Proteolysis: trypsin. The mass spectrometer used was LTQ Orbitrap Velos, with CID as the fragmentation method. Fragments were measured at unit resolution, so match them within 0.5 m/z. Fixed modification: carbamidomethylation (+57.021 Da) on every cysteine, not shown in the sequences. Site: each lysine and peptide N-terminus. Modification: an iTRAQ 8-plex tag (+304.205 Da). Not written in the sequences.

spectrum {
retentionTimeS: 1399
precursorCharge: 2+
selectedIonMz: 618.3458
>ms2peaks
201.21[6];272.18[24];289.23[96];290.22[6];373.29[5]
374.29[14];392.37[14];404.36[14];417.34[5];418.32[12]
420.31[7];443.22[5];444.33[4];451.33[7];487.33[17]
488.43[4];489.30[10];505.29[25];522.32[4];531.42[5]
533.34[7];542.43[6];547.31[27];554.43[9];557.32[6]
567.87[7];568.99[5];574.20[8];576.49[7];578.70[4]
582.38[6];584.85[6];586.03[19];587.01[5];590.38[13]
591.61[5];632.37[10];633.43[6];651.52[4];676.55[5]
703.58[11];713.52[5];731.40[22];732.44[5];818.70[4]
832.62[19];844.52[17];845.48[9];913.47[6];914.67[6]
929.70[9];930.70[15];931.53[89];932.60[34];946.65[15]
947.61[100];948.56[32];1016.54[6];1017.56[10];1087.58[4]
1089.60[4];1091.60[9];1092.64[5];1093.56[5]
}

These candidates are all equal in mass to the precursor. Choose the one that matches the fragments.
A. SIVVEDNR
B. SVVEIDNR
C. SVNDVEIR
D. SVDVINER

A
The b and y ion matches total 11 for A, 8 for B, 5 for C and 7 for D.

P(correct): 99%
Annotation:
| m/z | ion |
|---|---|
| 947.61 | b6 |
| 289.23 | y2 |
| 948.56 | b6 isotope |
| 505.29 | b2 |
| 272.18 | y2-NH3 |
| 731.40 | y6 |
| 832.62 | b5 |
| 487.33 | b2-H2O |
| 844.52 | y7 |
| 392.37 | b1 |
| 404.36 | y3 |
| 703.58 | b4 |
| 632.37 | y5 |
| 845.48 | y7 isotope |
| 576.49 | a3 |
| 533.34 | y4 |
| 633.43 | y5 isotope |
| 732.44 | y6 isotope |
| 713.52 | y6-H2O |
| 488.43 | b2-H2O isotope |